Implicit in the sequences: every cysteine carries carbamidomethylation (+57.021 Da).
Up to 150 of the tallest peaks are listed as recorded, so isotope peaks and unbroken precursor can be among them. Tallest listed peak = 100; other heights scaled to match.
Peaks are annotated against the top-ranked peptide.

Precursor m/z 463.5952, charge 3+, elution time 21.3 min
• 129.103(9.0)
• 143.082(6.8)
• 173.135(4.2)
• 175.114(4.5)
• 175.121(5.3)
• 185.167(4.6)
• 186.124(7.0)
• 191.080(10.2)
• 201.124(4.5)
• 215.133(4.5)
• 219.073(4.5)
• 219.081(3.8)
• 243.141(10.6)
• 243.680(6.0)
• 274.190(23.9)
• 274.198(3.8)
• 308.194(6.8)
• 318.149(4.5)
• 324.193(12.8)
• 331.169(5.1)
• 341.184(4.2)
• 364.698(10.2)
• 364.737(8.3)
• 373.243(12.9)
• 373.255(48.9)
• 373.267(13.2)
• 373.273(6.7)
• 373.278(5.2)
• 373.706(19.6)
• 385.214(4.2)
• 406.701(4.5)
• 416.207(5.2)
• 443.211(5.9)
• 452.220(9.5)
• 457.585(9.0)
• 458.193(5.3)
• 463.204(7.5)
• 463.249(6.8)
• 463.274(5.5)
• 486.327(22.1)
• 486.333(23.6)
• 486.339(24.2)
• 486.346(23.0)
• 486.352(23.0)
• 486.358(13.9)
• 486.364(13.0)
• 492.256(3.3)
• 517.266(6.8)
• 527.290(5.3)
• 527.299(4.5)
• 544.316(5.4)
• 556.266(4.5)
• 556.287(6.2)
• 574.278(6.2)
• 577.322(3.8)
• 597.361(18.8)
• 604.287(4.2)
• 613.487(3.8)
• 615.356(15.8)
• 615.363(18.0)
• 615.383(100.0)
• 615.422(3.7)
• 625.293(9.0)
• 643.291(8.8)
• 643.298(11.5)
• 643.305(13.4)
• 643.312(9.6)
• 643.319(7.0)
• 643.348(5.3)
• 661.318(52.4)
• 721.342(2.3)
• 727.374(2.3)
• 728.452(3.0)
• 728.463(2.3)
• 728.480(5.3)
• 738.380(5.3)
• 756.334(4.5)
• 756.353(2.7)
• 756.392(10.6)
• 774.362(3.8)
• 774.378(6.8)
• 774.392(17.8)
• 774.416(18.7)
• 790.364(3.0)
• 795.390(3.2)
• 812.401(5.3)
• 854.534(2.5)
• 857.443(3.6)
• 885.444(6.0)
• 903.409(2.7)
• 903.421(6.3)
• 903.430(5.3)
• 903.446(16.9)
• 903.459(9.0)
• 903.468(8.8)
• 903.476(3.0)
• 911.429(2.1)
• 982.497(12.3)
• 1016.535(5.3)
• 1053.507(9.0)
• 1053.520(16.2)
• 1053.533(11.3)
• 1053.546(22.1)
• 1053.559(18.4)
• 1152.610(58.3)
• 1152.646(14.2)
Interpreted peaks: 175.12 -> y1 +R, 274.19 -> y2 +V, 373.26 -> y3 +V, 486.34 -> y4 +L, 615.38 -> y5 +E, 308.19 -> y5²⁺, 728.48 -> y6 +I, 364.74 -> y6²⁺, 186.12 -> b2 +GK, 416.21 -> b4 +ET, 517.27 -> b5 +T, 574.28 -> b6 +G, 661.32 -> b7 +S, 774.39 -> b8 +I, 903.45 -> b9 +E, 452.22 -> b9²⁺, 1016.54 -> b10 +L, 597.36 -> y5-H2O, 556.27 -> b6-H2O, 643.31 -> b7-H2O, 756.39 -> b8-H2O, 885.44 -> b9-H2O, 443.21 -> b9-H2O²⁺, 457.59 -> p-H2O³⁺
Leading candidate: GKETTGSIELVVR, probability 0.99
Molecular formula: C59H105N17O21
Precursor error: -2.4 ppm
Explained intensity: 37%
Bonds covered: 10 of 12
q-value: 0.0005
Species: Opisthorchis viverrini
Precursor neutral mass: 1387.764 Da
Residues whose order the peaks leave open: G1-K2, E3-T4

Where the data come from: The sample derives from Opisthorchis viverrini. Sample conditions: material: extracellular vesicles pelleting at 15,000 g (microvesicles); extract: EV cargo (luminal) proteins. The peptides result from digestion with trypsin. Run on TripleTOF 6600.